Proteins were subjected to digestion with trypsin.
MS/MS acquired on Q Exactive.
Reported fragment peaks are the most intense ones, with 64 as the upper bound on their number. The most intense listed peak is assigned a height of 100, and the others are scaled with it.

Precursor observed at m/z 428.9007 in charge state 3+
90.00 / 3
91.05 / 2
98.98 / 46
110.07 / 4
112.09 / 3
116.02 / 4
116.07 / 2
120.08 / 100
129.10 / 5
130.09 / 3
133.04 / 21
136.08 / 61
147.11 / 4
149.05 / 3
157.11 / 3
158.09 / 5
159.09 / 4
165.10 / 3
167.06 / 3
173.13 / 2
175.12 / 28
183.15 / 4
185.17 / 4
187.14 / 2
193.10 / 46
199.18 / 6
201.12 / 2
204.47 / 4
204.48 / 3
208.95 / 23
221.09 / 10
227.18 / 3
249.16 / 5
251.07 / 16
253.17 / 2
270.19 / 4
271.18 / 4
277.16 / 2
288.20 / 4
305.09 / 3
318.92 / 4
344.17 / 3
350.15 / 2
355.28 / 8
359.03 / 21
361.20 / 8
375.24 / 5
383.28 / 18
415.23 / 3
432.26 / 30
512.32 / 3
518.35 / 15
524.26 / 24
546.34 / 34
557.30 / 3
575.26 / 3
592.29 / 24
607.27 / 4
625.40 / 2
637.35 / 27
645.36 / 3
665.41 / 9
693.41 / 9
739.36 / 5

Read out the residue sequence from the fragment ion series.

Neutral mass 1283.680 Da (precursor m/z 428.9007, 3+).

y-ion ladder, read starting at the C-terminus, from H2O plus a proton (19.018):
y1 175.12: +156.10 = R
y2 288.20: +113.08 = L/I
y3 375.24: +87.04 = S
y4 432.26: +57.02 = G
y5 592.29: +160.03 = C(+57.02)
y6 739.36: +147.07 = F
Last y -> MH+ (whole peptide): 545.33 = an unread stretch

b series, N-terminal residue first, counted from a proton (1.007):
b2 270.19: +269.18 = maybe L/I + R; order not shown
b3 383.28: +113.09 = L/I
b4 546.34: +163.06 = Y
b5 693.41: +147.07 = F

So far the sequence reads (269.18 Da)LYFC[Carbamidomethyl]GSLR, with masses in place of the unread parts. L = Leu or Ile.

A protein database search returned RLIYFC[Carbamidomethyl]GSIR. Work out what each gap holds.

269.18 = RL (calculated 269.185)
Total: 1283.681 Da calculated, 1283.680 Da from the precursor.

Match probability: 99%
Assignments:
  112.09 immonium R-NH3
  120.08 immonium F
  133.04 immonium C(cam)
  136.08 immonium Y
  157.11 y1-H2O
  158.09 y1-NH3
  173.13 int. SI-CO
  175.12 y1
  199.18 int. LI-CO
  201.12 int. SI
  227.18 int. LI
  249.16 int. IY-CO
  253.17 b2-NH3
  270.19 b2
  271.18 y2-NH3
  277.16 int. IY
  288.20 y2
  305.09 int. C[Carbamidomethyl]GS
  355.28 a3
  375.24 y3
  383.28 b3
  415.23 y4-NH3
  432.26 y4
  518.35 a4
  546.34 b4
  575.26 y5-NH3
  592.29 y5
  665.41 a5
  693.41 b5
  739.36 y6